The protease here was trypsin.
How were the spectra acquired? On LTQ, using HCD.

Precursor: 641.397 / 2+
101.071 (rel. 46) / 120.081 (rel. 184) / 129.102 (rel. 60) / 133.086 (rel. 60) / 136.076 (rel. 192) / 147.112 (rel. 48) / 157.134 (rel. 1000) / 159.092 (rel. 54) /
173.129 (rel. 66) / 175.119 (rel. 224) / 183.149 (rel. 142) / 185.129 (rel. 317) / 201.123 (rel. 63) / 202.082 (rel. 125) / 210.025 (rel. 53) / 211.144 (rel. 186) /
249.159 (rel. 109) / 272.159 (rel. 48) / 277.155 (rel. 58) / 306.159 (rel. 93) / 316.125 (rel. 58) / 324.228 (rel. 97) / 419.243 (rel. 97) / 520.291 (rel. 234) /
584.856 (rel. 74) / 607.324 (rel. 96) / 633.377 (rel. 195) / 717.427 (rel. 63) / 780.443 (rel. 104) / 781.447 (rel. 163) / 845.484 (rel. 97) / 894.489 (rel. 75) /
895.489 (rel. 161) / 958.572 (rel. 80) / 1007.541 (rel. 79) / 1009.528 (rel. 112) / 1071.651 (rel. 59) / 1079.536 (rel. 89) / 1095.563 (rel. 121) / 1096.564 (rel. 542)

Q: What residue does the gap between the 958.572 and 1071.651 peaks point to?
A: The spacing of 113.079 matches leucine or isoleucine (L/I), whose residue mass is 113.084.

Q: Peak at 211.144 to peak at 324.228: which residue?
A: Taking the difference yields 113.084, in agreement with leucine or isoleucine (L/I), residue mass 113.084.

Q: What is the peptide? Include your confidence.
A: LPLLQTLQISR
How sure: 99%

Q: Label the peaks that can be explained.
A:
mz,ion
175.119,y1
717.427,y6
845.484,y7
958.572,y8
1071.651,y9
584.856,y10²⁺
211.144,b2
324.228,b3
183.149,a2
101.071,Imm-Q

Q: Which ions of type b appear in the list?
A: b2 and b3.

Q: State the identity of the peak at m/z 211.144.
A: m/z 211.144 is b2: the first 2 residues (LP), charge 1+.

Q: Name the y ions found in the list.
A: y1, y6, y7, y8, y9 and y10.